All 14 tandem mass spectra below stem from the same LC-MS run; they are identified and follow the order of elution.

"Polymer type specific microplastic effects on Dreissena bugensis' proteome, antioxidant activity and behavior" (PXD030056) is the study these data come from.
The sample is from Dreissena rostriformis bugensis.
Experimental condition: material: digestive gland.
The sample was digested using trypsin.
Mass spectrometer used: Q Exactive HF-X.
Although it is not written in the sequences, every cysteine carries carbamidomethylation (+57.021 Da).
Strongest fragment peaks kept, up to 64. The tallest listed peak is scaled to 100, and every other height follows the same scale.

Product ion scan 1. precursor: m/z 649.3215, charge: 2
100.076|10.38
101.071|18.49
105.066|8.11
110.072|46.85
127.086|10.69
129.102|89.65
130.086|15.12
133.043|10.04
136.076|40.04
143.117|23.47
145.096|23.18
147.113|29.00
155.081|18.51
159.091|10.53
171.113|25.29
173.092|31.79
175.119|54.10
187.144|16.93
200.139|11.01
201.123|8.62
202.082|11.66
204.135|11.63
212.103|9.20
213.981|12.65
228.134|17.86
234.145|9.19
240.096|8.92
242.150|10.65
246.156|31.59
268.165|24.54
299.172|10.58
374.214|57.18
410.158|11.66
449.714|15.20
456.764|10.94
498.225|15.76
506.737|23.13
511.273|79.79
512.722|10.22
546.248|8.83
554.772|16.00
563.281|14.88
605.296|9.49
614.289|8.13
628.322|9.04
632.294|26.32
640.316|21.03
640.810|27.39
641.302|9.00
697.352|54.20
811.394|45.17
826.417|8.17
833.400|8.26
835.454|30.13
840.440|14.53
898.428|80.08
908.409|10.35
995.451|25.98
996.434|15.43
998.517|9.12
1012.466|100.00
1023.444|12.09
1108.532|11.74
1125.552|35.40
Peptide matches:
1. ATLNSNWHQAR	high, 99%
Precursor mass error: -3.0 ppm
Assignments:
immonium Q	101.071
immonium H	110.072
a2+	145.096
b2-H2O+	155.081
immonium W	159.091
b2+	173.092
y1+	175.119
internal LN-CO	200.139
internal NS	202.082
internal LN	228.134
y2+	246.156
b3-H2O+	268.165
y3+	374.214
y7++	449.714
y8-NH3++	498.225
y8++	506.737
y4+	511.273
y9-NH3++	554.772
y9++	563.281
y10-NH3++	605.296
p-H2O++	640.316
p-NH3++	640.810
y5+	697.352
y6+	811.394
y7+	898.428
y8-NH3+	995.451
y8+	1012.466
y9-NH3+	1108.532
y9+	1125.552

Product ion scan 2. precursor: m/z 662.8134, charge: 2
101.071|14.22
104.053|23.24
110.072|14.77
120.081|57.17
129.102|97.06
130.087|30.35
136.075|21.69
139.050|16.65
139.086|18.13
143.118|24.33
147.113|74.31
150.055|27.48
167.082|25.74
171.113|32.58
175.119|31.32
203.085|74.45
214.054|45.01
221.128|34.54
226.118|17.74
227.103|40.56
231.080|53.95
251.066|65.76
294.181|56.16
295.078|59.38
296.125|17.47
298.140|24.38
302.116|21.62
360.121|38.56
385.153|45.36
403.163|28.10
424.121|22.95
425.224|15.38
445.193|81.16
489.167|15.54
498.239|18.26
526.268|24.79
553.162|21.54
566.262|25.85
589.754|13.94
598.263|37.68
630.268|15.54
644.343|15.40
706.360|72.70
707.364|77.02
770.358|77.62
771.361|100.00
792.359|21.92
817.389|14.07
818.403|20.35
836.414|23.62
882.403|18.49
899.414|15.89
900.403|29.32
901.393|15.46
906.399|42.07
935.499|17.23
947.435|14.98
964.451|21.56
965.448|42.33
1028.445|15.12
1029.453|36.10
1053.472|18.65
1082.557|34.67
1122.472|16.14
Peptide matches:
1. VATFNDCVEAAK	fairly high, 90%
Precursor mass error: -0.5 ppm
Assignments:
immonium F	120.081
y1-H2O+	129.102
y1-NH3+	130.087
a2+	143.118
y1+	147.113
b2+	171.113
y8-NH3++	445.193
y7+	792.359
y8+	906.399
y9+	1053.472

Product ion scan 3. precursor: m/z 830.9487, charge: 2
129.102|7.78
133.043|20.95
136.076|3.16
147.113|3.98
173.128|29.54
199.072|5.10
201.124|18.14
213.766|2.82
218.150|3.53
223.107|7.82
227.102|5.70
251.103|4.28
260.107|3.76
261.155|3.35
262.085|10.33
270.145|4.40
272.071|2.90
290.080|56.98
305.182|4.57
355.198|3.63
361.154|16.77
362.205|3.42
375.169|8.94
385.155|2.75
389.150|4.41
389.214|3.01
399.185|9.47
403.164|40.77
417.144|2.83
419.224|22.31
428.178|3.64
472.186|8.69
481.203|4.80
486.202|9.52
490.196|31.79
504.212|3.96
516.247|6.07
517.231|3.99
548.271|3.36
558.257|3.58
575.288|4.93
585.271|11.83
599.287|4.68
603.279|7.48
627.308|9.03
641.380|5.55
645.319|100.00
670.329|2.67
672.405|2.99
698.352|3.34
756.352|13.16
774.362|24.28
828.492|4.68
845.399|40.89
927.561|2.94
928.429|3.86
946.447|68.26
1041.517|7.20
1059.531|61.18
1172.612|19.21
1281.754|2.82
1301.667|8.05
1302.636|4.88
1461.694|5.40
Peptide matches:
1. SYEPEKVGVGLIQGGK	fairly high, 90%
Precursor mass error: -0.2 ppm
Assignments:
y1-H2O+	129.102
immonium Y	136.076
y1+	147.113
a2+	223.107
b2+	251.103
y3+	261.155
y4+	389.214
y13++	641.380
y7+	672.405
y9+	828.492
y10+	927.561
y13+	1281.754
Looks chimeric with: TVCEILTAEPEGGSAK (2+), giving b2+ 201.124, y2+ 218.150, y3+ 305.182, b3+ 361.154, y4+ 362.205, y5+ 419.224, b4+ 490.196, y6+ 548.271, b5+ 603.279, y7+ 645.319, y8+ 774.362, y9+ 845.399, y10+ 946.447, y11+ 1059.531, y12+ 1172.612, y13+ 1301.667, y14+ 1461.694

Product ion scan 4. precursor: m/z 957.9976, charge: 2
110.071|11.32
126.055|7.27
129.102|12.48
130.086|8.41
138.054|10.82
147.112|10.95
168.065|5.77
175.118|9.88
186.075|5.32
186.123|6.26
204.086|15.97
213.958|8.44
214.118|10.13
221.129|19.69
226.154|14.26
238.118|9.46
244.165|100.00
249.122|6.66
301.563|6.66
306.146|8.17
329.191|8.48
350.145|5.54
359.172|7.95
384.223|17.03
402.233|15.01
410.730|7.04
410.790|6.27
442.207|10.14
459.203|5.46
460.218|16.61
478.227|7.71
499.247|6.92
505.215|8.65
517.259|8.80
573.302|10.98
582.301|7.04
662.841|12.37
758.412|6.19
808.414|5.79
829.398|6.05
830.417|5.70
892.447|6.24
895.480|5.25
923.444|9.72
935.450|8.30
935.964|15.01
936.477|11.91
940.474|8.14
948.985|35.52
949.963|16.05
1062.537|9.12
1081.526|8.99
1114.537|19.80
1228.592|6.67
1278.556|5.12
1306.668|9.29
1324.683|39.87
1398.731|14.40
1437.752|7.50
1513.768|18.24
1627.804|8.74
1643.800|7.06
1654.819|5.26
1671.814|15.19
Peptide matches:
1. TFGATIPQRPTLDDGTPK	fairly high, 90%
Precursor mass error: -2.1 ppm
Assignments:
y1-H2O+	129.102
y1-NH3+	130.086
y1+	147.112
a2+	221.129
y2-H2O+	226.154
y2+	244.165
b2+	249.122
b3+	306.146
b4-H2O+	359.172
y4-H2O+	384.223
y4+	402.233
b5-H2O+	460.218
b5+	478.227
y5-H2O+	499.247
y5+	517.259
b6-H2O+	573.302
y12++	662.841
y8-NH3+	829.398
p-H2O++	948.985
y12-H2O+	1306.668
y12+	1324.683
b13+	1398.731
y13+	1437.752
b14+	1513.768
b16-NH3+	1654.819
b16+	1671.814

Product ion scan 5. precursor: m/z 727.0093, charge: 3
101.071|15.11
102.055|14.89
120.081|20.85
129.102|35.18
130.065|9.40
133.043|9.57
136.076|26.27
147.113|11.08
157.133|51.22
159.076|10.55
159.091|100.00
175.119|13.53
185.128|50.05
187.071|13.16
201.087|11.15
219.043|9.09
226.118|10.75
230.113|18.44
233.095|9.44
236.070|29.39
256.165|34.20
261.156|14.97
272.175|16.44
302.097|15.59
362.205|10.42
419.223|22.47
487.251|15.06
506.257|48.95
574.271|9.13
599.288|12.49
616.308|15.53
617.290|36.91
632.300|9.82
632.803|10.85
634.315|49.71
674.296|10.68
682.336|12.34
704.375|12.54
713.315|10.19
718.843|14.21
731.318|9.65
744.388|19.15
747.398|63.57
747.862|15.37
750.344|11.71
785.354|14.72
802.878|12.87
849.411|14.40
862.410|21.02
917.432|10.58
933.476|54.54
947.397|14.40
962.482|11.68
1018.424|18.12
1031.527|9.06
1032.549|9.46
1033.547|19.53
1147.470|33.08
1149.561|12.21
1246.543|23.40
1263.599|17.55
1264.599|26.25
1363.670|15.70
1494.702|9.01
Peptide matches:
1. ADDATKESEAEVWLQSGTNK	high, 99%
Precursor mass error: -0.7 ppm
Assignments:
immonium Q	101.071
immonium E	102.055
y1-H2O+	129.102
y1+	147.113
a2+	159.076
immonium W	159.091
b2+	187.071
internal EA	201.087
y2+	261.156
b3+	302.097
y3+	362.205
y4+	419.223
y5+	506.257
y6-H2O+	616.308
y6-NH3+	617.290
y6+	634.315
b7-H2O+	713.315
b7+	731.318
y7+	747.398
y8+	933.476
b9+	947.397
b10+	1018.424
y9+	1032.549
b11+	1147.470
b12+	1246.543
Looks chimeric with: ALAAQTQMVDDGSGKTEIWR (3+), giving y1+ 175.119, b2+ 185.128, b3+ 256.165, y5+ 704.375, y9+ 1033.547, y11+ 1263.599

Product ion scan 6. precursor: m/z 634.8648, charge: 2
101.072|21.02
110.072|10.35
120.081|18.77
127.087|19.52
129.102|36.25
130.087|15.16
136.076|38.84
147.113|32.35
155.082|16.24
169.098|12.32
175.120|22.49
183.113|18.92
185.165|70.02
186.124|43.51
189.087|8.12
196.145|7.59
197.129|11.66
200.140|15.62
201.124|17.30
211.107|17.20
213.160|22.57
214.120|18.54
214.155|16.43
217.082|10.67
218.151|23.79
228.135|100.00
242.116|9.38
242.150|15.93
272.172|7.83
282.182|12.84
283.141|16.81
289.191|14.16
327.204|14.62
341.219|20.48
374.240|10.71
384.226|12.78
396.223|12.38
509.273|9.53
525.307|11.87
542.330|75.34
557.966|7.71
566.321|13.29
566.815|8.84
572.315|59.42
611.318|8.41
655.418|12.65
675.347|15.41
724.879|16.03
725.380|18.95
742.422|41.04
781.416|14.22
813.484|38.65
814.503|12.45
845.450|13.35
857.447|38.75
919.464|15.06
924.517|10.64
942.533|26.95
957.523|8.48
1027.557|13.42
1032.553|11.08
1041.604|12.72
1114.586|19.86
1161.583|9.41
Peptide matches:
1. LNVEGTLPANLK	high, 99%
Precursor mass error: +1.1 ppm
Assignments:
y1-H2O+	129.102
y1-NH3+	130.087
y1+	147.113
a2+	200.140
b2-NH3+	211.107
b2+	228.135
internal LPA	282.182
internal PAN	283.141
b3+	327.204
y3+	374.240
internal LPAN	396.223
y5-NH3+	525.307
y5+	542.330
y6+	655.418
y8+	813.484
y9-H2O+	924.517
y9+	942.533
y10+	1041.604

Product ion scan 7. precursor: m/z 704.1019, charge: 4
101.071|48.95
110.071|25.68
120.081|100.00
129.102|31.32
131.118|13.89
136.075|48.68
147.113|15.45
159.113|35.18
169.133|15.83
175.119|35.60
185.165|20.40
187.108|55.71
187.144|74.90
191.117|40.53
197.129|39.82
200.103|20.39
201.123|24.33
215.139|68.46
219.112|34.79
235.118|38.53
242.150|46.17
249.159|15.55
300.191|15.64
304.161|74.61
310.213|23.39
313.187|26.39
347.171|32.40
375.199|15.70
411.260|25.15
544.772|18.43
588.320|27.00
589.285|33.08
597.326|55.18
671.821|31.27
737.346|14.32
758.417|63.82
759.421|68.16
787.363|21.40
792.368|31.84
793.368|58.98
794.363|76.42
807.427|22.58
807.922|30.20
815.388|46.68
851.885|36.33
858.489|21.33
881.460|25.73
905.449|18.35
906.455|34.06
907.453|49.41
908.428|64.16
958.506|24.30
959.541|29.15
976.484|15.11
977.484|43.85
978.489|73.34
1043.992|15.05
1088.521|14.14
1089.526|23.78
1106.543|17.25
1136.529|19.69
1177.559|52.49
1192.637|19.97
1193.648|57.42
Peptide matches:
1. LTLTIGEGNVIEMQHPQHPEGLDER	fairly high, 90%
Precursor mass error: -1.0 ppm
Assignments:
immonium Q	101.071
immonium H	110.071
y1+	175.119
a2+	187.144
b2-H2O+	197.129
b2+	215.139
y2+	304.161
b3-H2O+	310.213
b4-H2O+	411.260
y13++	787.363
y7+	815.388
y14++	851.885
y15++	908.428
y20++	1136.529
y10+	1177.559

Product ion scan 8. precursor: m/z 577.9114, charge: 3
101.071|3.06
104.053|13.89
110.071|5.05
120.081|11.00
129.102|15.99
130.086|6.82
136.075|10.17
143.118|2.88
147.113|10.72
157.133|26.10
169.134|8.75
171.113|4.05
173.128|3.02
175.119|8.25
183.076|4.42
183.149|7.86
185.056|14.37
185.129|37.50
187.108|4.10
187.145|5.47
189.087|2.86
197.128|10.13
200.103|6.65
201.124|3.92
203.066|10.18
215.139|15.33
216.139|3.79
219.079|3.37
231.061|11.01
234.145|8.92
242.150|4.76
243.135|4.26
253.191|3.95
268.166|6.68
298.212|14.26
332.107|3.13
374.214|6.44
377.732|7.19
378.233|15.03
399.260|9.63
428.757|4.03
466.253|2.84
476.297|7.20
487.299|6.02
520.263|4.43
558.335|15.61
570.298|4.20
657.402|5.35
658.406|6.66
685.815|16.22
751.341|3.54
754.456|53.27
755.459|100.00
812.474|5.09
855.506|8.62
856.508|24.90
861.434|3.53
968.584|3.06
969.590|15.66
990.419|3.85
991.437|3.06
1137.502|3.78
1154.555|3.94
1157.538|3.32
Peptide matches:
1. DDMSEDMIREEFSK	fairly high, 90%
Precursor mass error: -0.2 ppm
Assignments:
immonium M	104.053
immonium F	120.081
y1-H2O+	129.102
y1-NH3+	130.086
y1+	147.113
a2+	203.066
b2+	231.061
y2+	234.145
y8++	520.263
y11++	685.815
y12++	751.341
y9+	1154.555

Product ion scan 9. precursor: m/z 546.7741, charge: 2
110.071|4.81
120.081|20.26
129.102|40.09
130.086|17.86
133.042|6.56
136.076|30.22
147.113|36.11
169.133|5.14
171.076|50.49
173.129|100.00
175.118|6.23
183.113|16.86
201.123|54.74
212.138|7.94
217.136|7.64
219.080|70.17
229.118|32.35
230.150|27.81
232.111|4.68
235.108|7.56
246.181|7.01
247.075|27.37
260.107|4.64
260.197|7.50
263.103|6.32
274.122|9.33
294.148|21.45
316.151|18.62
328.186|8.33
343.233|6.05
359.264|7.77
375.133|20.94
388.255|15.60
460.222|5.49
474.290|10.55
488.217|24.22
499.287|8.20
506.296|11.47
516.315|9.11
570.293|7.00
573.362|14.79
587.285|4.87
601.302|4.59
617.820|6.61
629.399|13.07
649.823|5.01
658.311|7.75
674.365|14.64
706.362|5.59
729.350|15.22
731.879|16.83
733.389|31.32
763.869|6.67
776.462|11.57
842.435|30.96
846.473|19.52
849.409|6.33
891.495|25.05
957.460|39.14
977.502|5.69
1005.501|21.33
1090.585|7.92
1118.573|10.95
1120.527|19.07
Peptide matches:
1. DMLCVDLVK	high, 99%
Precursor mass error: -1.7 ppm
Assignments:
y1-H2O+	129.102
y1-NH3+	130.086
immonium C(cam)	133.042
y1+	147.113
a2+	219.080
y2+	246.181
b2+	247.075
internal VDL	328.186
y3+	359.264
internal CVD	375.133
y4+	474.290
internal LCVD	488.217
y5+	573.362
y6+	733.389
y7+	846.473
y8+	977.502
Looks chimeric with: SLDFIQGALK (2+), giving b2+ 201.123, y2+ 260.197, b3+ 316.151, y4+ 388.255, y5+ 516.315, y6+ 629.399, y7+ 776.462, y8+ 891.495

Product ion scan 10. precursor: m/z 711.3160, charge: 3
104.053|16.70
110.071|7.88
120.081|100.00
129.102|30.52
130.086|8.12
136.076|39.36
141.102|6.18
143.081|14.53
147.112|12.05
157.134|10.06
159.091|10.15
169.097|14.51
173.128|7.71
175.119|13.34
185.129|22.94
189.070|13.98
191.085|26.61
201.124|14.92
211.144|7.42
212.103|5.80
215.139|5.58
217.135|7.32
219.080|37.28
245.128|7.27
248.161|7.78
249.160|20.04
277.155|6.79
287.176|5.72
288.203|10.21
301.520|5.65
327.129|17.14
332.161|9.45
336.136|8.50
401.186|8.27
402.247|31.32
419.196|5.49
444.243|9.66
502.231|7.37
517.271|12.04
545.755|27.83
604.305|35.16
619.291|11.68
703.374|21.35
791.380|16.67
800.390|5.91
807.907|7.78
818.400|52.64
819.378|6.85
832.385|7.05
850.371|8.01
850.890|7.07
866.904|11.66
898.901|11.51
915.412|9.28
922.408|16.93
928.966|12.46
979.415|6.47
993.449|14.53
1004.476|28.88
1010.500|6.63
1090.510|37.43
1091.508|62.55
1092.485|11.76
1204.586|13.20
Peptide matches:
1. MGFPNDYSKLEEYYM[Oxidation]TK	fairly high, 90%
Precursor mass error: -0.8 ppm
Assignments:
immonium M	104.053
immonium F	120.081
y1-H2O+	129.102
y1-NH3+	130.086
immonium Y	136.076
y1+	147.112
b2+	189.070
y2+	248.161
internal PND	327.129
b3+	336.136
y6+	850.371
y14-CH4SO++	866.904
y14++	898.901
y7-CH4SO+	915.412
y7+	979.415
y8+	1092.485

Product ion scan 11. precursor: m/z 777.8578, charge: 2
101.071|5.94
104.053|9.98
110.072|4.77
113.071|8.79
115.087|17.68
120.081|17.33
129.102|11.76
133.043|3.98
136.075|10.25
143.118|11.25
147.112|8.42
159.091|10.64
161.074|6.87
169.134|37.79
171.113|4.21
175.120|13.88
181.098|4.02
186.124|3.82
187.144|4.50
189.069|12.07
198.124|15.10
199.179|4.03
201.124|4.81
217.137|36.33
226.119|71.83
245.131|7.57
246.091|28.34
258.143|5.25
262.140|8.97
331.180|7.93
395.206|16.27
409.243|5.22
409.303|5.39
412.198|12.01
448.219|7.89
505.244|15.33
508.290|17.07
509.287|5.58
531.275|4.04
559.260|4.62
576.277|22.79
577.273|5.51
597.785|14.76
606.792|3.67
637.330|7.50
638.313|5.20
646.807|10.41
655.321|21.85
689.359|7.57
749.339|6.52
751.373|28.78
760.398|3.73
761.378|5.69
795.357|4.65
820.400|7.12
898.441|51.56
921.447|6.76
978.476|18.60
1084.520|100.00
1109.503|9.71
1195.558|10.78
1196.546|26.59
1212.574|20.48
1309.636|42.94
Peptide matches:
1. GMGLSMGTMIAGWDK	high, 99%
Precursor mass error: -1.9 ppm
Assignments:
immonium M	104.053
y1-H2O+	129.102
y1+	147.112
immonium W	159.091
a2+	161.074
b2+	189.069
b3+	246.091
internal GLS	258.143
y2+	262.140
y3+	448.219
y4+	505.244
y5+	576.277
y12-NH3++	646.807
y12++	655.321
y6+	689.359
y14++	749.339
y7+	820.400
y8+	921.447
y9+	978.476
y10+	1109.503
y11+	1196.546
y12+	1309.636

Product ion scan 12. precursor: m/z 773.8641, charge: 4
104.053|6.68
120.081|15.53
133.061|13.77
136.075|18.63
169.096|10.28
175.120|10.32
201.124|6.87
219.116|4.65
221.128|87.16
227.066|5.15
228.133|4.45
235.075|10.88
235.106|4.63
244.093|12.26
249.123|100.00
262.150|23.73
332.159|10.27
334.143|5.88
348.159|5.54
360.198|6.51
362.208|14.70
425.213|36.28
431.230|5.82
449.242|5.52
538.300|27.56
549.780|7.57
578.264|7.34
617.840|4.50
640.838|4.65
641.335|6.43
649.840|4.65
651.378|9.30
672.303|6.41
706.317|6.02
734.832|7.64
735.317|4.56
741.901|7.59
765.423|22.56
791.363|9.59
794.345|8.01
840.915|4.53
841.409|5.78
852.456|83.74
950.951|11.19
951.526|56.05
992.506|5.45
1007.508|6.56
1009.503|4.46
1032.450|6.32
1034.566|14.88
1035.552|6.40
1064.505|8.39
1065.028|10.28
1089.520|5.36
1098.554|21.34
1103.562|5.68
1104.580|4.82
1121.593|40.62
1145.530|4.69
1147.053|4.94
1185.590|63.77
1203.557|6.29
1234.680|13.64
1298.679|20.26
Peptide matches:
1. DQPAYLNYGGIGYVIGHEITHGFDDQGR	fairly high, 90%
Precursor mass error: -4.9 ppm
Assignments:
immonium F	120.081
immonium Y	136.075
y1+	175.120
b2-NH3+	227.066
b2+	244.093
y3+	360.198
y12++	706.317
y13++	734.832
y14++	791.363
y7+	794.345
y15++	840.915
y17++	950.951
y18++	1007.508
y9+	1032.450
y20++	1064.505
y10+	1145.530

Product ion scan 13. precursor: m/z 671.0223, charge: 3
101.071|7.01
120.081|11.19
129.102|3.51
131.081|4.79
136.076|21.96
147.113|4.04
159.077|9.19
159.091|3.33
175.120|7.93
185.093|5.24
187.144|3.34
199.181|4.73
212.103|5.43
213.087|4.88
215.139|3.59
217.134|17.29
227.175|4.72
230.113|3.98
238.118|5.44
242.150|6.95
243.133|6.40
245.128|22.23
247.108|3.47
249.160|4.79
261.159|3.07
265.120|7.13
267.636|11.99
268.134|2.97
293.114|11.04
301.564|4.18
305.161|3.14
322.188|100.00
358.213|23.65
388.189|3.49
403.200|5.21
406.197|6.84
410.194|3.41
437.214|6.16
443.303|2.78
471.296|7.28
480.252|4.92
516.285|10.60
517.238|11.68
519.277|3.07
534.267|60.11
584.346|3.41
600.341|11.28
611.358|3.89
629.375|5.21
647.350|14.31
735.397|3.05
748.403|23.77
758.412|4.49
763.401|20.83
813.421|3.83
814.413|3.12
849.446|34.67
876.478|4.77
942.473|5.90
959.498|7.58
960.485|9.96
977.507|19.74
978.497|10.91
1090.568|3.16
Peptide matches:
1. ASPFLIEYIQTTIPDFR	high, 99%
Precursor mass error: -0.6 ppm
Assignments:
immonium Q	101.071
immonium F	120.081
a2+	131.081
immonium Y	136.076
b2+	159.077
y1+	175.120
internal SP	185.093
internal TI-CO	187.144
internal LI-CO	199.181
internal QT-H2O	212.103
internal PD	213.087
internal TI	215.139
internal PF-CO	217.134
internal LI	227.175
internal QT	230.113
b3-H2O+	238.118
internal IQ	242.150
internal IE	243.133
internal PF	245.128
internal FL	261.159
internal EY-CO	265.120
y4++	267.636
internal EY	293.114
y2-NH3+	305.161
y2+	322.188
internal PFL	358.213
internal IEY-H2O	388.189
b4+	403.200
internal IEY	406.197
y3+	437.214
internal PFLI	471.296
y8-H2O++	480.252
b5+	516.285
y4-NH3+	517.238
y4+	534.267
internal PFLIE	600.341
b6-H2O+	611.358
b6+	629.375
y5+	647.350
y6+	748.403
b7+	758.412
internal PFLIEY	763.401
y7+	849.446
y8-H2O+	959.498
y8-NH3+	960.485
y8+	977.507
y9+	1090.568

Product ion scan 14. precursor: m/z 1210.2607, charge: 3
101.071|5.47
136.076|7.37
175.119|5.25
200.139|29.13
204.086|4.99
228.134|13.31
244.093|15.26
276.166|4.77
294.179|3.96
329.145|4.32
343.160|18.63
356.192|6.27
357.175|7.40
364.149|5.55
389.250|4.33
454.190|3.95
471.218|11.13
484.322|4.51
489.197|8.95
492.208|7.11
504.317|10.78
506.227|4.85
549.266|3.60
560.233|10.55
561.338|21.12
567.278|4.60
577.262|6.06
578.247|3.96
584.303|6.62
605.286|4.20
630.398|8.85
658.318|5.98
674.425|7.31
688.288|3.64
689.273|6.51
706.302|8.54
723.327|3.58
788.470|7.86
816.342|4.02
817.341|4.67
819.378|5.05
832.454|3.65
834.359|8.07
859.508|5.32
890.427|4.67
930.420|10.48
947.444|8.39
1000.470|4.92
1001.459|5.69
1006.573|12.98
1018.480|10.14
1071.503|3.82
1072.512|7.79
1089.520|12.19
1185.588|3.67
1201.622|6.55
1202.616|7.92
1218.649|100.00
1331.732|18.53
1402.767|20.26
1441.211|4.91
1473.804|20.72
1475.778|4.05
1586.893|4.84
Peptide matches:
1. NIQDLTSFVQNLLQQM[Oxidation]QDKFQNM[Oxidation]SDQIITR	fairly high, 90%
Precursor mass error: -1.6 ppm
Assignments:
immonium Q	101.071
y1+	175.119
a2+	200.139
b2+	228.134
y2+	276.166
b3+	356.192
y3+	389.250
b4-NH3+	454.190
b4+	471.218
y4-H2O+	484.322
b5-NH3+	567.278
b5+	584.303
y5+	630.398
y7+	832.454
Looks chimeric with: QDVYAEQLAGIPEFANLGPLFK (2+), giving b2+ 244.093, y2+ 294.179, b3+ 343.160, y4+ 504.317, b4+ 506.227, y5+ 561.338, b5+ 577.262, y6+ 674.425, b6+ 706.302, y7+ 788.470, b7+ 834.359, y8+ 859.508, b8+ 947.444, y9+ 1006.573, b9+ 1018.480, y13+ 1402.767, y14+ 1473.804, y15+ 1586.893